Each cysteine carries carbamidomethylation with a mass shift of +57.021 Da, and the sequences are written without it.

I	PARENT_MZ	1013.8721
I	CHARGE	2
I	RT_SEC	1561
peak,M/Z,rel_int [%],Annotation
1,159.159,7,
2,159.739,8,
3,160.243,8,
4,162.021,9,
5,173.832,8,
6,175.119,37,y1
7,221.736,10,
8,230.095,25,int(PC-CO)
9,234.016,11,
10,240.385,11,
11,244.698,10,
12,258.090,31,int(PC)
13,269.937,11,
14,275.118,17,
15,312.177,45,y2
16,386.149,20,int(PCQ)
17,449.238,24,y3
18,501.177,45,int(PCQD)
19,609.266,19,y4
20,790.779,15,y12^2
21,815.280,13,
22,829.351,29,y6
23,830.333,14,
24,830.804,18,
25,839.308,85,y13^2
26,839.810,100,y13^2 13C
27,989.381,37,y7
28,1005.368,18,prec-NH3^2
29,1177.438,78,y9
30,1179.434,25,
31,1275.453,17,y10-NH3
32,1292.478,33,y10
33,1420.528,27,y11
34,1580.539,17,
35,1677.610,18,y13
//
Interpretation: EGYPCQDGMCGYCHHR - confident
PTMs: only the fixed ones
Formula: C81H115N27O27S4
Calculated monoisotopic mass: 2025.7339 Da
Precursor mass error: -2.1 ppm
Cleavages seen: 11 of 15
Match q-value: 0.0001
Protein match: Neuronal acetylcholine receptor subunit alpha-3 (CHRNA3, P32297)
Neutral mass: 2025.730 Da

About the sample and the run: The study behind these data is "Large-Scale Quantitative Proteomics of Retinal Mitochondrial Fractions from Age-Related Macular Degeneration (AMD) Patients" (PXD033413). Species: Homo sapiens. Conditions of this sample: material: retinal pigment epithelium, organelle-enriched fraction; clinical group: no AMD (Minnesota Grading System stage 1). Peptides were produced with trypsin as the protease. Acquisition was done on Orbitrap Fusion Lumos.